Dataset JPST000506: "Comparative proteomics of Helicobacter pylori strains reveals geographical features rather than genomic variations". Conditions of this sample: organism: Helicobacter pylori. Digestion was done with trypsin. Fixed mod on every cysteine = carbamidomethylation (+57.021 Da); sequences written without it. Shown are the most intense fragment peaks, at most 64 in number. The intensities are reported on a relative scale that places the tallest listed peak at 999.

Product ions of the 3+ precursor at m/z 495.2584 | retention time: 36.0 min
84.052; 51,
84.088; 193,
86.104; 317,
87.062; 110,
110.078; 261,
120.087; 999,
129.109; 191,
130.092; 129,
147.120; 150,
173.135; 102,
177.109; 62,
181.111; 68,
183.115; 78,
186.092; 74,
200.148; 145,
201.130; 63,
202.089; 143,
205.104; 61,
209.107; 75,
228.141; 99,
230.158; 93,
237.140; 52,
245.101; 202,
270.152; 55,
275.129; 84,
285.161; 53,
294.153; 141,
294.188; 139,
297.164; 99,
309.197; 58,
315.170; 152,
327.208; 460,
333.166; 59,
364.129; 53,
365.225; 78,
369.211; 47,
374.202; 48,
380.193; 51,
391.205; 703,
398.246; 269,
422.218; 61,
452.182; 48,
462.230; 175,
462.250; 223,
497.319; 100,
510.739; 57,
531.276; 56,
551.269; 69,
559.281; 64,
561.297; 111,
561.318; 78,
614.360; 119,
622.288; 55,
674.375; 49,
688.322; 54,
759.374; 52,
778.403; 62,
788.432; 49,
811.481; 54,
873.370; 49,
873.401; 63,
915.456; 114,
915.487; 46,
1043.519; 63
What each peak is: y2 at 294.188, y3 at 365.225, y3++ at 183.115, y7 at 778.403, y8 at 915.456, b9++ at 510.739, y5-NH3 at 561.297, b5-H2O at 551.269, b6-H2O at 688.322, b7-H2O at 759.374, b7-H2O++ at 380.193
Match: FGQVHHAENVAFK
Confidence: 0.90
PTMs: none
Elemental formula: C68H98N20O18
Monoisotopic mass: 1482.7368 Da
Precursor mass error: +11.2 ppm
Share of listed intensity explained: 11%
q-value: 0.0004
Protein match: Heme oxygenase HugZ (hugZ, O25087)
Position in protein: 24-36
Measured neutral mass: 1482.753 Da
Order taken from the database: F1-H5, A7-N9, F12-K13